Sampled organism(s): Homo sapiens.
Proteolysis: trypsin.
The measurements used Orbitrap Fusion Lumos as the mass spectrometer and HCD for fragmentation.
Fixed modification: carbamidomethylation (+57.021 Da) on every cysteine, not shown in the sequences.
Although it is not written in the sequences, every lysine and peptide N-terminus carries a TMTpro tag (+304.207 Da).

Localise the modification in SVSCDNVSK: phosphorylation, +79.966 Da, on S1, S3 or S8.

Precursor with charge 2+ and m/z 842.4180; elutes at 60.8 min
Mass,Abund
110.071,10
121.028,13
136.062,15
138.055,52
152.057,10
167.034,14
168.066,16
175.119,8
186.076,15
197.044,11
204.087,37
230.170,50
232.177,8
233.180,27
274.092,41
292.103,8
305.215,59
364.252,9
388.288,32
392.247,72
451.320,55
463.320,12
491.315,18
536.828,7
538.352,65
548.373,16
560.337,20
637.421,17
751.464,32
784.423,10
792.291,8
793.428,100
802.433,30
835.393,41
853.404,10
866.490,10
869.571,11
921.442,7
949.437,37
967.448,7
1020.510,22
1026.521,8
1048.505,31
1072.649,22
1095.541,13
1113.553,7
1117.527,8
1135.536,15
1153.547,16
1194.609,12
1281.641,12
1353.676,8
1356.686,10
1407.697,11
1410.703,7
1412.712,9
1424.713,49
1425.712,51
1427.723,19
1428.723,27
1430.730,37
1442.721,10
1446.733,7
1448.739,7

On the basis of b1 at 392.247 and b2 at 491.315, the site that fits is S3, not S1. A fit to y2 at 538.352, y3 at 637.421 and y4 at 751.464 is obtained with S3 and not with S8. The modification lies on S3, hence SVS(+79.97)CDNVSK.

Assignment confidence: 99%
Interpreted peaks:
305.215 → whole tag
364.252 → a1
392.247 → b1
451.320 → y1
463.320 → a2
491.315 → b2
538.352 → y2
560.337 → b3-H3PO4
637.421 → y3
751.464 → y4
793.428 → p-H3PO4 2+
835.393 → b5-H3PO4
866.490 → y5
949.437 → b6-H3PO4
1026.521 → y6
1048.505 → b7-H3PO4
1095.541 → y7-H3PO4
1135.536 → b8-H3PO4
1194.609 → y8-H3PO4